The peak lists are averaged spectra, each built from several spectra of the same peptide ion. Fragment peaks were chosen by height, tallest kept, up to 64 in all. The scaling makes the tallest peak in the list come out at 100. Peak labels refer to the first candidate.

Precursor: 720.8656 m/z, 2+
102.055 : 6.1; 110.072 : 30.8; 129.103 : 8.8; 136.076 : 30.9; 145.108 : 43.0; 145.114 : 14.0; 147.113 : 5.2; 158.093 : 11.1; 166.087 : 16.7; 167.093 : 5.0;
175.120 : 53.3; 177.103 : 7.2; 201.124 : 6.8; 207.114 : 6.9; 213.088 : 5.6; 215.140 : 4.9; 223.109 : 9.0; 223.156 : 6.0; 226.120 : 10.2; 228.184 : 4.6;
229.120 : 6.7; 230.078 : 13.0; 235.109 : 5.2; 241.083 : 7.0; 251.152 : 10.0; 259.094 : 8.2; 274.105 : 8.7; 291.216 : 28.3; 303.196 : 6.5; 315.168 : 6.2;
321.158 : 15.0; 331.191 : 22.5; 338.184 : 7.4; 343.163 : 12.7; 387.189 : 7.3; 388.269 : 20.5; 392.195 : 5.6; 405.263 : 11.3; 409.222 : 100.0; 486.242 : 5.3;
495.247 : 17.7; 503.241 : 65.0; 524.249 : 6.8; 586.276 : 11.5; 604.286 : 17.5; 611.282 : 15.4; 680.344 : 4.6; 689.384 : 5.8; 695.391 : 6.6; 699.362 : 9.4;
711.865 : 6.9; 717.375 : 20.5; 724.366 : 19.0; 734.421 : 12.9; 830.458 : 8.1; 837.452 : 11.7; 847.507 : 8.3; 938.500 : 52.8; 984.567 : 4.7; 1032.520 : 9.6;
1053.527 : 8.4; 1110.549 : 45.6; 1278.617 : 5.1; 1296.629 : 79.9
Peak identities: 175.120 y1 +R | 338.184 y2 +Y | 409.222 y3 +A | 524.249 y4 +D | 611.282 y5 +S | 724.366 y6 +I | 837.452 y7 +I | 938.500 y8 +T | 1053.527 y9 +D | 1110.549 y10 +G | 331.191 b1 +[iTRAQ4plex]-W | 503.241 b3 +GD | 604.286 b4 +T | 717.375 b5 +I | 830.458 b6 +I | 1032.520 b8 +SD | 158.093 y1-NH3 | 321.158 y2-NH3 | 392.195 y3-NH3 | 586.276 b4-H2O | 699.362 b5-H2O | 303.196 a1 | 689.384 a5 | 711.865 precursor-H2O^2 | 201.124 IS internal | 207.114 AY-CO internal | 215.140 TI internal | 235.109 AY internal | 274.105 GDT internal | 387.189 GDTI internal | 136.076 immonium Y | 145.108 whole tag
Candidate: [iTRAQ4plex]-WGDTIISDAYR
Certainty: 0.99
Chemical formula: C62[13C]3H97N16[15N]O20 | Monoisotopic mass: 1439.7167 Da | Explained intensity: 62% | Order taken from the database: none

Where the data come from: This sample is of Plasmodium falciparum origin. Precursor fragmentation: HCD.